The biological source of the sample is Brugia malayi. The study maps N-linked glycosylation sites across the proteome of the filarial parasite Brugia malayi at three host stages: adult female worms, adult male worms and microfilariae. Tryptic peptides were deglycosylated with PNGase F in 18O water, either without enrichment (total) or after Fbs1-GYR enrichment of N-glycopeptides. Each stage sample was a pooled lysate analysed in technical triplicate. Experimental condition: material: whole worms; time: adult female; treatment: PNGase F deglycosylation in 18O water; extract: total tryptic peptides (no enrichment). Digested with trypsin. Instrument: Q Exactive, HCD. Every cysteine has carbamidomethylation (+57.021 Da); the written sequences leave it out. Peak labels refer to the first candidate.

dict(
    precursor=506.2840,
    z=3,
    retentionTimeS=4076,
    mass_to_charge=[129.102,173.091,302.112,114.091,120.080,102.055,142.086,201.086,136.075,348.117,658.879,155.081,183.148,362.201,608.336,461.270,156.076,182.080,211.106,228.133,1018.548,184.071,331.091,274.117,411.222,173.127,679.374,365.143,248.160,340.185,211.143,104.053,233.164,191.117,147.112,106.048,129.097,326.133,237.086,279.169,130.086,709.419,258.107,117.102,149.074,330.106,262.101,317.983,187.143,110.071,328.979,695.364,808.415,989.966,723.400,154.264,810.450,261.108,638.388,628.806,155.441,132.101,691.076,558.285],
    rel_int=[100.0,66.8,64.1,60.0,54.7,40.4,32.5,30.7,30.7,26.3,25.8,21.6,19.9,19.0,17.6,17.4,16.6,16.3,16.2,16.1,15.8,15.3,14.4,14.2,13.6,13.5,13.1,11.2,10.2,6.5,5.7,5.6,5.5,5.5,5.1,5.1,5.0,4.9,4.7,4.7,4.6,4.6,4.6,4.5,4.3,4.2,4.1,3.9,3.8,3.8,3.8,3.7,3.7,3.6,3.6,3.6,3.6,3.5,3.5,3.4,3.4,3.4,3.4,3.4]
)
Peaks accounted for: y1 +K (147.112), y2 +T (248.160), y3 +N (362.201), y4 +V (461.270), y5 +F (608.336), y6 +A (679.374), y7 +E (808.415), y9 +PI (1018.548), y12²⁺ +GLK (658.879), y13²⁺ +E (723.400), b2 +AE (201.086), b3 +G (258.107), b7 (709.419), y1-H2O (129.102), y1-NH3 (130.086), b8-NH3²⁺ (411.222), a2 (173.091), int(PIE) (340.185), int(PIEAF) (558.285), imm. E (102.055), imm. F (120.080)
Possible identities: {"AEGLKPIEAFVNTK": 0.99}
Error: +0.3 ppm
Share of listed intensity explained: 48%
Bond coverage: 11 of 13
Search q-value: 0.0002
From protein: Bm8873, isoform c (Bm8873, A0A4E9FG11)
Species: Brugia malayi
Measured neutral mass: 1515.830 Da
Residues whose order the peaks leave open: L4-K5, P6-I7